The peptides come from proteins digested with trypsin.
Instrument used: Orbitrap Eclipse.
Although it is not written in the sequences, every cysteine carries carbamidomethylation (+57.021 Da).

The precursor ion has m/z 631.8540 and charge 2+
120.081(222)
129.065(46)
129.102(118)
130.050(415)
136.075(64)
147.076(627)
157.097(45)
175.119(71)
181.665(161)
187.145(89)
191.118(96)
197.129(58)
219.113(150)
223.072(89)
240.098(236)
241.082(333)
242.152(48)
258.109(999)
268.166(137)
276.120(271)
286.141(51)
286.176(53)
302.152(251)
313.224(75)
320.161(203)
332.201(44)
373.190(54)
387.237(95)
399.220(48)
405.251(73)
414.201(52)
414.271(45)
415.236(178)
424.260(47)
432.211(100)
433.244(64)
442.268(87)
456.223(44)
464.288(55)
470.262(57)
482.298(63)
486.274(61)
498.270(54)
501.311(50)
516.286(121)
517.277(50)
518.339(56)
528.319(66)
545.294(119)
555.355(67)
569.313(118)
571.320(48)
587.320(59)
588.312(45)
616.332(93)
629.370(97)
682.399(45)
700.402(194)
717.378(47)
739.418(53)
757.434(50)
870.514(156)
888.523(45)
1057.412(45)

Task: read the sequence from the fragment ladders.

The 2+ precursor ion, m/z 631.8540, has neutral mass 1261.693 Da.

y ladder as read from the C-terminus, with water plus a proton (19.018) as the base:
y1 147.076: +128.058 = Q
y2 276.120: +129.044 = E
y 432.211: +156.091 = a gap that could be R, or G + V
y 545.294: +113.083 = L/I
y 616.332: +71.038 = A
y 717.378: +101.046 = T
Delta (MH+ - last y): 545.32 = unidentified residues

b series, N-terminal residue first, counted from a proton (1.007):
b2 219.113: +218.106 = a gap that could be A + F
b3 320.161: +101.048 = T
b4 433.244: +113.083 = L/I
b 888.523: +455.279 = unidentified residues
From the last b ion up to MH+ less water: 356.17 = unidentified residues

Across the two ladders, b 433.244 to the complement of y 717.378: 113.09 = L/I
Across the two ladders, b 888.523 to the complement of y 432.211: 57.03 = G
Across the two ladders, b 888.523 to the complement of y 276.120: 99.07 = V

Result: [218.106]TLLTALGVEQ, incomplete where a mass is shown. L is written for L/I.

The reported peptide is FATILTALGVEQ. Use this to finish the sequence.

Gap 218.106 -> FA (218.106)
The peptide's calculated mass is 1261.692 Da.

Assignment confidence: 0.99
Fragment ions:
m/z 258.11: y2-H2O
m/z 147.08: y1
m/z 130.05: y1-NH3
m/z 276.12: y2
m/z 302.15: b3-H2O
m/z 120.08: Imm-F
m/z 320.16: b3
m/z 700.40: b7-H2O
m/z 415.24: b4-H2O
m/z 870.51: b9-H2O
m/z 219.11: b2
m/z 268.17: int(ATI-H2O)
m/z 545.29: y5
m/z 129.10: int(GV-CO)
m/z 432.21: y4
m/z 629.37: b6-H2O
m/z 191.12: a2
m/z 616.33: y6
m/z 405.25: a4
m/z 528.32: b5-H2O
m/z 433.24: b4
m/z 286.18: int(ATI)
m/z 414.20: y4-H2O
m/z 286.14: int(GVE)
m/z 242.15: int(ALG)
m/z 717.38: y7
m/z 129.07: y1-H2O
m/z 157.10: int(GV)
m/z 888.52: b9